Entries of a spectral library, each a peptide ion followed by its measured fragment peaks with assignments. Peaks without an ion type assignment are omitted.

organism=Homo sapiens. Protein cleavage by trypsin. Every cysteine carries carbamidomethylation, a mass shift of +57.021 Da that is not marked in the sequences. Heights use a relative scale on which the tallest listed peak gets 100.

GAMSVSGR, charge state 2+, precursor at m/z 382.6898
129.066(10) b2
158.092(6) y1-NH3
159.113(4) int(SV-CO)
175.119(13) y1
187.108(2) int(SV)
191.084(5) int(MS-CO)
201.069(2) int(MS-H2O)
215.113(2) y2-NH3
219.080(5) int(MS)
232.142(4) y2
244.135(2) y5-H2O++
260.108(3) b3
302.146(7) y3-NH3
319.173(26) y3
329.125(2) b4-H2O
345.173(2) y7-H2O++
373.683(3) precursor-H2O++
418.241(28) y4
487.263(2) y5-H2O
488.249(2) y5-NH3
505.272(100) y5
618.307(4) y6-H2O
636.313(35) y6
How sure: 0.99